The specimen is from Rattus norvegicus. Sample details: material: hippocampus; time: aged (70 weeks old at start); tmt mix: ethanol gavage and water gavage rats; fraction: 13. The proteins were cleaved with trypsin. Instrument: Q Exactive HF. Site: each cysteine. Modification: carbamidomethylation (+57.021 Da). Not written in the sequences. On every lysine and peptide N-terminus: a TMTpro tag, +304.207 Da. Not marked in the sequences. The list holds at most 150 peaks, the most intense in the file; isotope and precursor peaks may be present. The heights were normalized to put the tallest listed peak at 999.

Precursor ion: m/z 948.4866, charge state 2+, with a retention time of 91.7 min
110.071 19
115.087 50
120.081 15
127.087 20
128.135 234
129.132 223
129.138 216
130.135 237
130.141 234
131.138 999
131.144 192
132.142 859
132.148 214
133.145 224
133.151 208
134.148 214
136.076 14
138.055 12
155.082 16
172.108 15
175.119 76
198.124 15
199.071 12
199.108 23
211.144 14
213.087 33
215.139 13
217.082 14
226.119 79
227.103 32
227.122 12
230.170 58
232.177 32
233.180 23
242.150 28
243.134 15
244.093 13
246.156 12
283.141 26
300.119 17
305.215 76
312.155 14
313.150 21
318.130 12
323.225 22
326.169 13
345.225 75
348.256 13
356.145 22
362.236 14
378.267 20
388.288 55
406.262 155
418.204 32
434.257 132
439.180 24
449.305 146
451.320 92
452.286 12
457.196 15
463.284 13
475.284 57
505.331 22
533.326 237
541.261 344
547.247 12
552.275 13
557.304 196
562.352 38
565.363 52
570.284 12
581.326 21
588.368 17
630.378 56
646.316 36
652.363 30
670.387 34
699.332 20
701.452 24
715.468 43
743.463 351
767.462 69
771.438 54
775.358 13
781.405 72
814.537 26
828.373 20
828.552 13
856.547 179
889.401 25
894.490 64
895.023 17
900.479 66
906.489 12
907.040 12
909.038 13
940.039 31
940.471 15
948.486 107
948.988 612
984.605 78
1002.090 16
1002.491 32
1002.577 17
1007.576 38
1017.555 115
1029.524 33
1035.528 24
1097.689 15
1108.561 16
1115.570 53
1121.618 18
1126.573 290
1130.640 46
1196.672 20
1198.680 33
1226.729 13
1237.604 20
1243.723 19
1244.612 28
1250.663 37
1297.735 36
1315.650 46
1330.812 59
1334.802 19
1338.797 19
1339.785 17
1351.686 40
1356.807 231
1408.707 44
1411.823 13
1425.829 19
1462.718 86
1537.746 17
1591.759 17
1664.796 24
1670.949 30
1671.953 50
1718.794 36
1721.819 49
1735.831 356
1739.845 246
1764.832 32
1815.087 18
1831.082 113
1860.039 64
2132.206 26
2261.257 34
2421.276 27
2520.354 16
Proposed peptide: EFAELLNEVENER
Est. probability: 99%
PTMs: only the fixed ones | Chemical formula: C76[13C]7H131N19[15N]2O29 | Theoretical neutral mass: 1894.9597 Da | Intensity explained: 46% | Cleavages seen: 11 of 12 | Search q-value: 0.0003 | Protein: Oligophrenin-1 (Ophn1, P0CAX5) | Location: 89-101 | Organism: Rattus norvegicus | Measured neutral mass: 1894.959 Da | Residues the ladder does not order: N11-E12
Marked peaks: 175.119: y1, 418.204: y3, 547.247: y4, 646.316: y5, 775.358: y6, 889.401: y7, 1002.491: y8, 1115.570: y9, 1244.612: y10, 1315.650: y11, 1462.718: y12, 434.257: b1, 581.326: b2, 652.363: b3, 781.405: b4, 894.490: b5, 1007.576: b6, 1121.618: b7, 1250.663: b8, 406.262: a1, 948.486: parent(2+), 120.081: F immonium, 305.215: intact tag, 128.135: reporter ion, 129.132: reporter ion, 129.138: reporter ion, 130.135: reporter ion, 130.141: reporter ion, 131.138: reporter ion, 131.144: reporter ion, 132.142: reporter ion, 132.148: reporter ion, 133.145: reporter ion, 133.151: reporter ion, 134.148: reporter ion